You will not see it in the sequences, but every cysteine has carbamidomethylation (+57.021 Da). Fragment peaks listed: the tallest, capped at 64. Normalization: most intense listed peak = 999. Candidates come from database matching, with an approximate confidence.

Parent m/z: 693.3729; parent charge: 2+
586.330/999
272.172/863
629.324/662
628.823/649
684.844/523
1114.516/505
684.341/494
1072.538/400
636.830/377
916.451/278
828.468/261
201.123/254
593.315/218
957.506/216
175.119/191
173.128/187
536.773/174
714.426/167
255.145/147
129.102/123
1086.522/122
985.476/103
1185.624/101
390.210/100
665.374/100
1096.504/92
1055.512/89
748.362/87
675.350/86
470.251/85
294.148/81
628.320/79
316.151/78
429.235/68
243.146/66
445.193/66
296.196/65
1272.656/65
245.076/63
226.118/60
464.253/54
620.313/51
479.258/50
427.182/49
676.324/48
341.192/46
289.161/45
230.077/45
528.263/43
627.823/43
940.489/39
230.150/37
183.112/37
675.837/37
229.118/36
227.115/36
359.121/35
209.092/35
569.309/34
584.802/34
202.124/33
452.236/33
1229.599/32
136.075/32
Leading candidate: ISIDENKPVTNR, confident
PTMs: none; Chemical formula: C58H100N18O21; Precursor mass error: +0.1 ppm; Matched intensity: 46%; Bonds covered: 10 of 11; Species: Dicentrarchus labrax; Precursor neutral mass: 1384.731 Da; Order not fixed by the main ion series: P8-V9
Marked peaks:
586.330/999 = y5
272.172/863 = ?
629.324/662 = ?
628.823/649 = ?
684.844/523 = ?
1114.516/505 = ?
684.341/494 = ?
1072.538/400 = y9
636.830/377 = y11^2+
916.451/278 = ?
828.468/261 = y7
201.123/254 = b2
593.315/218 = y10^2+
957.506/216 = y8
175.119/191 = y1
173.128/187 = a2
536.773/174 = y9^2+
714.426/167 = y6
255.145/147 = ?
129.102/123 = ?
1086.522/122 = ?
985.476/103 = ?
1185.624/101 = y10
390.210/100 = y3
665.374/100 = ?
1096.504/92 = ?
1055.512/89 = y9-NH3
748.362/87 = ?
675.350/86 = ?
470.251/85 = y8-H2O^2+
294.148/81 = ?
628.320/79 = y11-NH3^2+
316.151/78 = internal SID
429.235/68 = b4
243.146/66 = internal NK
445.193/66 = internal SIDE
296.196/65 = b3-H2O
1272.656/65 = y11
245.076/63 = internal DE
226.118/60 = ?
464.253/54 = ?
620.313/51 = ?
479.258/50 = y8^2+
427.182/49 = ?
676.324/48 = ?
341.192/46 = ?
289.161/45 = y2
230.077/45 = ?
528.263/43 = y9-NH3^2+
627.823/43 = y11-H2O^2+
940.489/39 = y8-NH3
230.150/37 = ?
183.112/37 = b2-H2O
675.837/37 = ?
229.118/36 = internal ID
227.115/36 = ?
359.121/35 = internal DEN
209.092/35 = ?
569.309/34 = y5-NH3
584.802/34 = y10-NH3^2+
202.124/33 = ?
452.236/33 = ?
1229.599/32 = ?
136.075/32 = ?

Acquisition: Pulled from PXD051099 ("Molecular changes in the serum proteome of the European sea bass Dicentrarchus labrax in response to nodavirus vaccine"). The sample analysed here came from Dicentrarchus labrax. Conditions of this sample: material: blood serum. Proteins were subjected to digestion with trypsin. Acquired on Orbitrap Exploris 480.